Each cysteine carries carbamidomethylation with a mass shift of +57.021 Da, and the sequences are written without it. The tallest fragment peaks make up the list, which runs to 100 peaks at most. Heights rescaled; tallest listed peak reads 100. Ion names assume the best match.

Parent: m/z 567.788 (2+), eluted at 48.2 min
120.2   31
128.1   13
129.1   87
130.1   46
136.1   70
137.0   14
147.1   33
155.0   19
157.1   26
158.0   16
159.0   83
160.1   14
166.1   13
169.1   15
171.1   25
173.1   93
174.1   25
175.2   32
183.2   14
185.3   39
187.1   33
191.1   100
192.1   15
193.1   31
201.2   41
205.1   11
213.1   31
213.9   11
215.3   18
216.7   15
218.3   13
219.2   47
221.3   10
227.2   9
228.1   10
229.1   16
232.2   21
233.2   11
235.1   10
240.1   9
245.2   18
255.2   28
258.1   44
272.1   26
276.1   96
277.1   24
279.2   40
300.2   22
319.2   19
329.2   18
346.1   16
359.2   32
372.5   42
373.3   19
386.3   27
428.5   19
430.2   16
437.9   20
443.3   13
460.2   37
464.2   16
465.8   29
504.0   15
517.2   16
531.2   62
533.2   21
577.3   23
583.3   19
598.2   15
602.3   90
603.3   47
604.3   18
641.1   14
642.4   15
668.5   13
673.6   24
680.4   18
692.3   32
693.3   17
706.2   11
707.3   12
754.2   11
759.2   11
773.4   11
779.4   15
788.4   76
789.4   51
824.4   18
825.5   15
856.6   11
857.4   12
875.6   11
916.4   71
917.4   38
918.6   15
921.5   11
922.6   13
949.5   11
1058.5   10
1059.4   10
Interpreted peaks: 120.2 [imm(F)], 157.1 [y1-H2O], 159.0 [imm(W)], 175.2 [y1], 191.1 [a2], 201.2 [b2-H2O], 219.2 [b2], 258.1 [b3-H2O], 272.1 [y2], 276.1 [b3], 319.2 [a4], 329.2 [b4-H2O], 359.2 [y3], 430.2 [y8^2], 460.2 [y4], 531.2 [y5], 533.2 [b5], 602.3 [y6], 603.3 [y6+i], 788.4 [y7], 916.4 [y9], 917.4 [y9+i]
Suggested sequence: AFGAWAATSPR
Confidence in the match: 99%
Competing matches: n/a
Modifications: none
Bond coverage: 9 of 10
From protein: Succinic semialdehyde dehydrogenase (MSMEG_0582, A0QQ05)
Species: Mycolicibacterium smegmatis
Precursor neutral mass: 1133.561 Da

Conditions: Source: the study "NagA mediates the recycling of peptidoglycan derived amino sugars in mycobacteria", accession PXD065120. Taxon: Mycolicibacterium smegmatis. Sample details: material: whole cells; medium: Middlebrook 7H9; time: mid-exponential phase (OD600 0.8); genotype: nagA deletion mutant. Protease used: trypsin. Acquisition instrument: Orbitrap Fusion. Fragment m/z values are accurate only to about 0.5.